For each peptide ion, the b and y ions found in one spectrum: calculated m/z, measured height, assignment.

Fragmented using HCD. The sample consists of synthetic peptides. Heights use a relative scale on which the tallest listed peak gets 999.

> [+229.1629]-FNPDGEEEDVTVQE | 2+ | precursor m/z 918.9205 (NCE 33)
mz:148.0604 ab:33 y1
mz:276.1190 ab:450 y2
mz:375.1874 ab:55 y3
mz:377.2386 ab:187 b1
mz:491.2816 ab:889 b2
mz:588.3343 ab:33 b3
mz:703.3613 ab:692 b4
mz:760.3827 ab:241 b5
mz:889.4253 ab:801 b6
mz:1018.4679 ab:340 b7
mz:1147.5105 ab:285 b8
mz:1262.5375 ab:999 b9
mz:1361.6058 ab:209 b10
mz:1462.6536 ab:121 b11

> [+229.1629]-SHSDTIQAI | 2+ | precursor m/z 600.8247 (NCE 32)
mz:132.1019 ab:140 y1
mz:203.1390 ab:110 y2
mz:317.2022 ab:30 b1
mz:328.6637 ab:210 b4 2+
mz:331.1976 ab:90 y3
mz:379.1875 ab:939 b5 2+
mz:435.7296 ab:280 b6 2+
mz:454.2611 ab:70 b2
mz:499.7589 ab:999 b7 2+
mz:535.2774 ab:410 b8 2+
mz:541.2932 ab:30 b3
mz:656.3201 ab:210 b4
mz:757.3678 ab:400 b5
mz:870.4518 ab:609 b6
mz:998.5104 ab:120 b7

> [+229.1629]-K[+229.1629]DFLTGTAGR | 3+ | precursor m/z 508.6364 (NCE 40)
mz:175.1190 ab:230 y1
mz:232.1404 ab:30 y2
mz:294.2177 ab:50 b1 2+
mz:303.1775 ab:40 y3
mz:351.7312 ab:999 b2 2+
mz:404.2252 ab:30 y4
mz:425.2654 ab:230 b3 2+
mz:461.2467 ab:130 y5
mz:481.8074 ab:130 b4 2+
mz:532.3312 ab:90 b5 2+
mz:560.8420 ab:170 b6 2+
mz:562.2944 ab:210 y6
mz:611.3658 ab:120 b7 2+
mz:646.8843 ab:40 b8 2+
mz:675.3784 ab:180 y7
mz:702.4550 ab:30 b2
mz:822.4468 ab:300 y8
mz:849.5234 ab:20 b3
mz:937.4738 ab:90 y9
mz:962.6075 ab:10 b4

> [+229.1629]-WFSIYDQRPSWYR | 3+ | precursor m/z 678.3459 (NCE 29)
mz:175.1190 ab:130 y1
mz:338.1823 ab:20 y2
mz:354.6768 ab:20 y5 2+
mz:416.2495 ab:70 b1
mz:432.7274 ab:20 y6 2+
mz:496.7567 ab:999 y7 2+
mz:524.2616 ab:20 y3
mz:563.3179 ab:50 b2
mz:611.2936 ab:20 y4
mz:650.3500 ab:180 b3
mz:663.3456 ab:60 b8 2+
mz:708.3464 ab:210 y5
mz:735.8599 ab:20 y11 2+
mz:755.3880 ab:20 b10 2+
mz:763.4340 ab:90 b4
mz:809.3940 ab:50 y12 2+
mz:848.4277 ab:50 b11 2+
mz:926.4974 ab:30 b5
mz:929.9594 ab:40 b12 2+
mz:992.5061 ab:20 y7
mz:1041.5243 ab:360 b6
mz:1169.5829 ab:10 b7

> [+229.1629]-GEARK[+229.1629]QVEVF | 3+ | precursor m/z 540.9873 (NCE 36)
mz:166.0863 ab:363 y1
mz:265.1547 ab:182 y2
mz:322.1899 ab:91 b4 2+
mz:416.2343 ab:636 b2
mz:487.2714 ab:91 b3
mz:500.8188 ab:272 b5 2+
mz:603.3638 ab:999 y8 2+
mz:678.9036 ab:363 b8 2+